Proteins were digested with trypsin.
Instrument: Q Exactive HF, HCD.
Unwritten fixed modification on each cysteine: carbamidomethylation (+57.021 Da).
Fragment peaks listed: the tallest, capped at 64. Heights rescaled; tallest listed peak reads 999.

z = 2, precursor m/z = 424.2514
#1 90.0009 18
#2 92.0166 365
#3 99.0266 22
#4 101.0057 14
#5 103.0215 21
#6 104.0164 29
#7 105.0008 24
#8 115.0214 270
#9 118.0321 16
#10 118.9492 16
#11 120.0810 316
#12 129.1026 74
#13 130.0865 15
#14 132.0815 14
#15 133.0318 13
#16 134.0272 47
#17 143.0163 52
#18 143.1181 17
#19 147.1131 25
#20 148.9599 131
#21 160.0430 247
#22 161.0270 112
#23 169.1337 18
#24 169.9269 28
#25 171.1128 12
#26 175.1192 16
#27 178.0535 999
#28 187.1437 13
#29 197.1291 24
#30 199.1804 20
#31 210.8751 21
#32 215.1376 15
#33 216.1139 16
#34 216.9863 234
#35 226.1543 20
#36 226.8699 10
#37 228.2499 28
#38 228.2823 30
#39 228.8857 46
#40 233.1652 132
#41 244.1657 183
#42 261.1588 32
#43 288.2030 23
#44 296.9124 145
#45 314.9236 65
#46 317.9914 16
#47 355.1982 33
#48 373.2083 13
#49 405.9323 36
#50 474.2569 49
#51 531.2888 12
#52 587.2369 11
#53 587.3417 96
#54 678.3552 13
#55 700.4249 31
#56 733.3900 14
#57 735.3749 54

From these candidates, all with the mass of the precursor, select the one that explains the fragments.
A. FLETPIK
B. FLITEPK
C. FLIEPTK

Answer B: FLITEPK. How many b and y ions does each candidate match? 4 for A, 7 for B and 5 for C.

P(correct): 99%
Matched peaks:
immonium F 120.0810
y2 244.1657
a2 233.1652
y5 587.3417
y1-H2O 129.1026
y4 474.2569
y3-H2O 355.1982
b2 261.1588
y6 700.4249
y1 147.1131
y2-H2O 226.1543
y1-NH3 130.0865
y3 373.2083